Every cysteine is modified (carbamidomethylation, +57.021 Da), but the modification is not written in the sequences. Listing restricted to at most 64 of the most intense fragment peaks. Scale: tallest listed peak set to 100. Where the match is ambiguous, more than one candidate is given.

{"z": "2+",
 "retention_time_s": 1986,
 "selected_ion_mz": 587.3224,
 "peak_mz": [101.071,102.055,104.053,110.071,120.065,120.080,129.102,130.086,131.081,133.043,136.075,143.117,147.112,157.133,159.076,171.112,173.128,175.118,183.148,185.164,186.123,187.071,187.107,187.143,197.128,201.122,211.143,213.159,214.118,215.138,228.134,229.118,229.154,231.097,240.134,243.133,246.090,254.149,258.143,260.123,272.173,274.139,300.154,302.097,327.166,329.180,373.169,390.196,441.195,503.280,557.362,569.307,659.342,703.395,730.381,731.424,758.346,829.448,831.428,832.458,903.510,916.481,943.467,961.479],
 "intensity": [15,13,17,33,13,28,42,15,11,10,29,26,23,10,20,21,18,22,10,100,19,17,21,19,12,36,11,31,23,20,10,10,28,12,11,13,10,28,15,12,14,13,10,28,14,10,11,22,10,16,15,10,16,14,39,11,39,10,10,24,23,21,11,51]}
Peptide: VIEESLINEK
Confidence in the match: 99%
Other possibilities: none
Calculated mass: 1172.6289 Da
Precursor error: +1.2 ppm
Cleavages seen: 5 of 9
Source protein: Methyltransferase-like protein 27 (LOC116301139, A0A6P8IHB2)
Residues: 166-175
Termini: one end was not made by the enzyme
Residues the ladder does not order: V1-I2, S5-L6, N8-E9
Peak assignments:
a(2) 185.164
y(8) 961.479
y(1)-H2O 129.102
b(2) 213.159
y(1) 147.112
y(3) 390.196
y(4) 503.280
y(2)-H2O 258.143
y(1)-NH3 130.086
y(6) 703.395
E immonium 102.055
y(3)-NH3 373.169
y(8)-H2O 943.467

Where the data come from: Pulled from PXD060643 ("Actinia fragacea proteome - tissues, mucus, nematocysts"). Species sampled: Actinia fragacea. Experimental condition: extract: SDT buffer protein extract, trypsin digest. Digestion protease: trypsin. MS/MS acquired on Q Exactive HF.